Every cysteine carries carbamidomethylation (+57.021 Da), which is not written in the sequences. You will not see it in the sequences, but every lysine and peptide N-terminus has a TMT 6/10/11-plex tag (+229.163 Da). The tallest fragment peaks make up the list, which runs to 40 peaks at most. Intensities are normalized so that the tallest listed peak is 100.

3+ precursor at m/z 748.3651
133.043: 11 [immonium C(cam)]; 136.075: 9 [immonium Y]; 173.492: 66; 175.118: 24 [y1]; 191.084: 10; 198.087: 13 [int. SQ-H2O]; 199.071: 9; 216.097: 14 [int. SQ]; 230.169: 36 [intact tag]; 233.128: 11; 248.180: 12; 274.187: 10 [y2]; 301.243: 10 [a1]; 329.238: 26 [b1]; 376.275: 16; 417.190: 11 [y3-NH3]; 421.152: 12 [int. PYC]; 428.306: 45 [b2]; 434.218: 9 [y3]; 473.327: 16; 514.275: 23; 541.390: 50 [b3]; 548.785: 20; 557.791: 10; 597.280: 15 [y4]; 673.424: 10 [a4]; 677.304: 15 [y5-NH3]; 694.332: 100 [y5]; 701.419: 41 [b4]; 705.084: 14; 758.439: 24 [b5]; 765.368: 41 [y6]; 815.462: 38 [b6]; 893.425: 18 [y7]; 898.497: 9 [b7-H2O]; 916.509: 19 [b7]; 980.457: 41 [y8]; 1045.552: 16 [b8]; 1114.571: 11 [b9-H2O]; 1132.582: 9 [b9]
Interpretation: VVLCGGTESMSQAPYCVR
Probability correct: 99%
PTMs: only the fixed ones | Precursor mass error: -0.6 ppm | Cleavages seen: 17 of 17 | From protein: Acetyl-CoA acyltransferase 2 (ACAA2, A0A8D0NUH5) | Location: 113-130 | Measured neutral mass: 2242.073 Da | Order not fixed by the main ion series: none

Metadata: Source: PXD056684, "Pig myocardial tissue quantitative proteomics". The analysed material came from Sus scrofa domesticus. The sample: strain: Large White; material: myocardial tissue. Digest: trypsin. The mass spectrometer used was Orbitrap Fusion, with HCD as the fragmentation method.